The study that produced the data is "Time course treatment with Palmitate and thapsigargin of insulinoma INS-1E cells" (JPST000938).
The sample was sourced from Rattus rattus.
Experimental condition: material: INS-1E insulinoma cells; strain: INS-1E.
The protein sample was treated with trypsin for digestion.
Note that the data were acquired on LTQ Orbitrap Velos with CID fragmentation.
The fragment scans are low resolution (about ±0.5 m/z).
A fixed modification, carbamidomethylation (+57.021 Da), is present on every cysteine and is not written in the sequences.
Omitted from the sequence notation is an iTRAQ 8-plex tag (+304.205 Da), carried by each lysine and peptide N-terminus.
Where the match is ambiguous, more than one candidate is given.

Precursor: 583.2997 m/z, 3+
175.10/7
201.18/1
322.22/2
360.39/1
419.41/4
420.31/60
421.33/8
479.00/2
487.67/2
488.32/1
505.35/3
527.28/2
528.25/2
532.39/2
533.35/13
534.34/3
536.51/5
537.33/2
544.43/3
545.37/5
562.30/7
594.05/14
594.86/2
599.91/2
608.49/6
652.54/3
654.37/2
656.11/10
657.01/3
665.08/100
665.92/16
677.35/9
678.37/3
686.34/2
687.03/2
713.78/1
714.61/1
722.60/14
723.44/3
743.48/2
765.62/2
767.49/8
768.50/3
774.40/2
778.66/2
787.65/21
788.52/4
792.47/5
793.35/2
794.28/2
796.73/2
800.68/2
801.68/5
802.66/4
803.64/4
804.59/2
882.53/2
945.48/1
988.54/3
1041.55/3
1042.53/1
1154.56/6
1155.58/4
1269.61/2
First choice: DLPLGRDN(deam)GQSDR [near certain, 99%]
Mods: deamidation on N8 | Elemental formula: C64[13C]7H118N23[15N]O27 | Theoretical neutral mass: 1746.8803 Da | Mass error: -1.8 ppm | Share of listed intensity explained: 68% | Cleavages seen: 8 of 12 | Source protein: Dihydropyrimidinase-related protein 1 (Crmp1, A0A8I6A2Y7) | Location: 118-130 | Order not fixed by the main ion series: P3-L4, G9-D12
Matched peaks:
175.10 → y1
420.31 → b1
421.33 → b1 M+1
479.00 → b6++
533.35 → b2
534.34 → b2 M+1
536.51 → b7++
545.37 → y5-NH3
562.30 → y5
594.05 → b8++
608.49 → y11++
656.11 → y12-H2O++
665.08 → y12++
677.35 → y6
678.37 → y6 M+1
743.48 → b4
787.65 → b12++
792.47 → y7
793.35 → y7 M+1
800.68 → b5